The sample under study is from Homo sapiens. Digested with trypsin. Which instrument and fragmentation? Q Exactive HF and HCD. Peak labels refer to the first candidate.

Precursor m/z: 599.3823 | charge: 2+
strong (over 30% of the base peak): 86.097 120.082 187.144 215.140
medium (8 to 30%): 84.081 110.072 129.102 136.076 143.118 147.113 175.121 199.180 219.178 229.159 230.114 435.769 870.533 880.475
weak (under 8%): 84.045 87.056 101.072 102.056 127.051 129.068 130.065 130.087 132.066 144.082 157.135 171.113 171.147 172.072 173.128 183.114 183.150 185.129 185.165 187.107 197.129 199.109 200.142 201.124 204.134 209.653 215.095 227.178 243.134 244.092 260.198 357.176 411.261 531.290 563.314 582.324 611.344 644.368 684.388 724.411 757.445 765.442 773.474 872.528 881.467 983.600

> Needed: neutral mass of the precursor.
1196.750 Da. Working: subtract the proton mass 1.00728 from the m/z, then multiply by 2.

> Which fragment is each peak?
immonium E-H2O (84.05) | immonium K-NH3 (84.08) | immonium L/I (86.10) | immonium E (102.06) | y1-H2O+ (129.10) | y1-NH3+ (130.09) | y1+ (147.11) | a2+ (187.14) | b2-H2O+ (197.13) | b2+ (215.14) | y2+ (260.20) | internal-PTLV (411.26) | y8++ (435.77) | internal-PTLVEA (611.34) | y7+ (773.47) | y8+ (870.53) | y9+ (983.60)

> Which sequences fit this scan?
1) TIIPTLVEAIK 99%

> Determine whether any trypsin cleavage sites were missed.
None.

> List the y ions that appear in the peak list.
y1, y2, y7, y8 and y9.

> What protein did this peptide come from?
DNA fragmentation factor subunit beta (DFFB, O76075), residues 267 to 277.

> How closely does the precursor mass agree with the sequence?
The calculated value is m/z 599.3763, and the resulting error is +10.0 ppm.